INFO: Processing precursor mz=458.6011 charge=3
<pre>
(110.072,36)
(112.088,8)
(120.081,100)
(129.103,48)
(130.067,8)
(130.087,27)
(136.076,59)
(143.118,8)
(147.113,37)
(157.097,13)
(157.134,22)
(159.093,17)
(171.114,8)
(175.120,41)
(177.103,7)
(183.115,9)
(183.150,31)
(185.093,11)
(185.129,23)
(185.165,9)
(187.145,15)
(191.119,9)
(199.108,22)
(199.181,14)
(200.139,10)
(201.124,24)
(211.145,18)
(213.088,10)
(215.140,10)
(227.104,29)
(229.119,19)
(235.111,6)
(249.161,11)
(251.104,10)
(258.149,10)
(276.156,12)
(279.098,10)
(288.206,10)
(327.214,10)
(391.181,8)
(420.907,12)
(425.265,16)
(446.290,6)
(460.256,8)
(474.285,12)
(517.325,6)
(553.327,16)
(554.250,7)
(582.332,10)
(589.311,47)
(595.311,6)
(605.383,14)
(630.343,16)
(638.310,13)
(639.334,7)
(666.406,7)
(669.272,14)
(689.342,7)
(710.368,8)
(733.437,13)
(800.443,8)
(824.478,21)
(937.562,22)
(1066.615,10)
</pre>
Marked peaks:
y1+ +R	175.120
y2+ +L	288.206
y3+ +H	425.265
y4+ +Q	553.327
y5+ +L	666.406
y7+ +GT	824.478
y8+ +L	937.562
y9+ +E	1066.615
y10++ +P	582.332
y11+++ +P	420.907
b2+ +IP	211.145
a2+	183.150
int PPELGT	595.311
imm H	110.072
imm R-NH3	112.088
Peptide call: IPPELGTLQHLR
Match confidence: near certain, 99%
Mass error: -0.9 ppm
Intensity explained: 24%
Backbone bonds with an ion: 10 of 11
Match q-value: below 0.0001
Residues the ladder does not order: G6-T7

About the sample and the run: Digest: trypsin. Fragmentation method: HCD.